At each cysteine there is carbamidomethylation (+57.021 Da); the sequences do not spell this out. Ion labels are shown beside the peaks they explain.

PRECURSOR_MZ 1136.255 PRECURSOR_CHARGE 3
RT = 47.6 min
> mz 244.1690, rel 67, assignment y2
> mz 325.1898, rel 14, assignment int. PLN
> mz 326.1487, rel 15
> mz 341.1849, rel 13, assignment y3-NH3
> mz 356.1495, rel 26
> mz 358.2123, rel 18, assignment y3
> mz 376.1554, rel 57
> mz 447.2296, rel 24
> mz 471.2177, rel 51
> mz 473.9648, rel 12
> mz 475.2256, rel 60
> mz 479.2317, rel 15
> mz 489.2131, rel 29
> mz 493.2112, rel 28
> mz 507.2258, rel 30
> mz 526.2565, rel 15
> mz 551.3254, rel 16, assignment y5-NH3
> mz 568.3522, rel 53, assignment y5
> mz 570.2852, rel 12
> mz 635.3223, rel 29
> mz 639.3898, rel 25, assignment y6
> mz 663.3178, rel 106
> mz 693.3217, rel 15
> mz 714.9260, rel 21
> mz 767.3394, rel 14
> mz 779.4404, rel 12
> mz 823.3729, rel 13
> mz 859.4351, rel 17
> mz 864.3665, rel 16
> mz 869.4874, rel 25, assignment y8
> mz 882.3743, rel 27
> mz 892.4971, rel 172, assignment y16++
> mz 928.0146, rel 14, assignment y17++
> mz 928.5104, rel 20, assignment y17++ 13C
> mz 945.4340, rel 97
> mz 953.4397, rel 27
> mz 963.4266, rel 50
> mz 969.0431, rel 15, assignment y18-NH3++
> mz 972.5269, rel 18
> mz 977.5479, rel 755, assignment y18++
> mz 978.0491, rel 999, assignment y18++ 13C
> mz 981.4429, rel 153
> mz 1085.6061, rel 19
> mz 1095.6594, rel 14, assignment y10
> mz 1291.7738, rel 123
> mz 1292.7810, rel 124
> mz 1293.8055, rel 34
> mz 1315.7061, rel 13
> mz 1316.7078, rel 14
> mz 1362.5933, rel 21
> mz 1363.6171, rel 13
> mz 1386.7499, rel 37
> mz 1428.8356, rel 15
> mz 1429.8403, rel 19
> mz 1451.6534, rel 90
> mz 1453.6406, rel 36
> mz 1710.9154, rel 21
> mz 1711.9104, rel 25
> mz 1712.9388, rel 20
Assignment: [Carbamyl]-WYHTFYNELRVAPDEHPILLTEAPLNPK, probability 0.90
PTMs: carbamylation on the N-terminus
Molecular formula: C159H232N40O44
Calculated monoisotopic mass: 3405.7146 Da
Bonds covered: 9 of 27
Organism: Homo sapiens
Measured neutral mass: 3405.743 Da
Order not fixed by the main ion series: W1-R10, P13-I18, T21-E22, P24-L25, P27-K28

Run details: Species: Homo sapiens. The spectra were recorded with HCD fragmentation.